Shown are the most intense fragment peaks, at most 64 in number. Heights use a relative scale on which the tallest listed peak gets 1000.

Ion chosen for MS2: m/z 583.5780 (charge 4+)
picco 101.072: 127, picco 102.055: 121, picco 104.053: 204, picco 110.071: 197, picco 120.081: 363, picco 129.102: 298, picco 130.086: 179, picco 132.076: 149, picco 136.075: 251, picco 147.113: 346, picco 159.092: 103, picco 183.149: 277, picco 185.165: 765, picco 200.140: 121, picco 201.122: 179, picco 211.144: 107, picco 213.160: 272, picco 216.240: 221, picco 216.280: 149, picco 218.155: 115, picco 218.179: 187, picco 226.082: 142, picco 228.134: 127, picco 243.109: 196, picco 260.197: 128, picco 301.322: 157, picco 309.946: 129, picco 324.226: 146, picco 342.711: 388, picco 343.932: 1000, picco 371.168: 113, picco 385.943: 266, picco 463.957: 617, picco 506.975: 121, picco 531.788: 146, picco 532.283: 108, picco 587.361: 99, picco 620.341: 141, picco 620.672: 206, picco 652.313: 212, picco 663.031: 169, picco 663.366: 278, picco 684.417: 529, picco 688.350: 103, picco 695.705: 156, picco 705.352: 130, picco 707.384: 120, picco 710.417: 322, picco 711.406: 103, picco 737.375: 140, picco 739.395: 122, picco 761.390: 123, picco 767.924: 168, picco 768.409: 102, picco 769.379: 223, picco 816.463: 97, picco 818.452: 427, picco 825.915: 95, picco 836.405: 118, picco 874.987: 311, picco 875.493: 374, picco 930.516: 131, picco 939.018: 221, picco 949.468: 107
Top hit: VLNQQLTN(deam)HIRDTLPGLRNK (prob. 0.90)
Modified residues: deamidation on N8
Theoretical neutral mass: 2330.2819 Da
Intensity explained: 38%
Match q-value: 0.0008
From protein: Dynamin-1 (Dnm1, P39053)
Position in protein: 280-299
Taxon: Mus musculus
Precursor neutral mass: 2330.283 Da
Order not shown by the fragments: V1-L2, N3-Q4, H9-L14, G16-N19
Fragment ions: y1+ 147.113; y5+ 587.361; y6+ 684.417; y6++ 342.711; y12++ 710.417; y13++ 767.924; y14++ 818.452; y15++ 874.987; y16++ 939.018; b2+ 213.160; y1-H2O+ 129.102; y1-NH3+ 130.086; y16-NH3++ 930.516; a2+ 185.165; internal NQQ 371.168; Q immonium 101.072; H immonium 110.071; y15++ iso1 875.493

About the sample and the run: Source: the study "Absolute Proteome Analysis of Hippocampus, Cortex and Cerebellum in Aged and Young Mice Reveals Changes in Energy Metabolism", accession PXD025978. Sample organism: Mus musculus. Protease used: trypsin. Fragment spectra were generated by HCD and measured on Q Exactive HF.